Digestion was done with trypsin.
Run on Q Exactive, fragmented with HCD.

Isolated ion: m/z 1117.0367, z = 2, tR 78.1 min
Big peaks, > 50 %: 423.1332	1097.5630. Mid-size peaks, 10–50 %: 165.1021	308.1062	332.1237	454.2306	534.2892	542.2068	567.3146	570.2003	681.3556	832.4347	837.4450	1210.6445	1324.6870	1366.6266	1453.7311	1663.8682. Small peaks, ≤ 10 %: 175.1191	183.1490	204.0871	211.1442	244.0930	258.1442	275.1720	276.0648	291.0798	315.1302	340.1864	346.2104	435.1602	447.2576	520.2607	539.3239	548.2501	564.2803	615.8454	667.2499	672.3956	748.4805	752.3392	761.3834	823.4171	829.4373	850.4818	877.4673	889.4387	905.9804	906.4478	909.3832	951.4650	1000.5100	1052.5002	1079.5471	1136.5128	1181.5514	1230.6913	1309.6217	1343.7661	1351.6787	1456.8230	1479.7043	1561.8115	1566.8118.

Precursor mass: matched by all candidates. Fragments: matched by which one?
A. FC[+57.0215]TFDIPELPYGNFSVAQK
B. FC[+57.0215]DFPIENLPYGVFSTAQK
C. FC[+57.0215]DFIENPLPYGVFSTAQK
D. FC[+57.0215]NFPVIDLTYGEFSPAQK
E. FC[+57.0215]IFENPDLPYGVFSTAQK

Choose B, FC[+57.0215]DFPIENLPYGVFSTAQK.

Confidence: secure, 99%
Explained peaks:
m/z 1097.5630: y10
m/z 423.1332: b3
m/z 1663.8682: y15
m/z 308.1062: b2
m/z 681.3556: y6
m/z 542.2068: a4
m/z 1453.7311: y13
m/z 1210.6445: y11
m/z 1324.6870: y12
m/z 567.3146: PIENL internal
m/z 534.2892: y5
m/z 832.4347: y15^2
m/z 454.2306: PIEN internal
m/z 837.4450: y8
m/z 570.2003: b4
m/z 340.1864: PIE internal
m/z 276.0648: C[+57.0215]D internal
m/z 1136.5128: b9
m/z 183.1490: PI-28 internal
m/z 447.2576: y4
m/z 346.2104: y3
m/z 211.1442: PI internal
m/z 1000.5100: y9
m/z 244.0930: EN internal
m/z 1566.8118: y14
m/z 1079.5471: y10-18
m/z 258.1442: y2-17
m/z 275.1720: y2
m/z 667.2499: b5
m/z 564.2803: PYGVF internal
m/z 909.3832: b7
m/z 905.9804: y16^2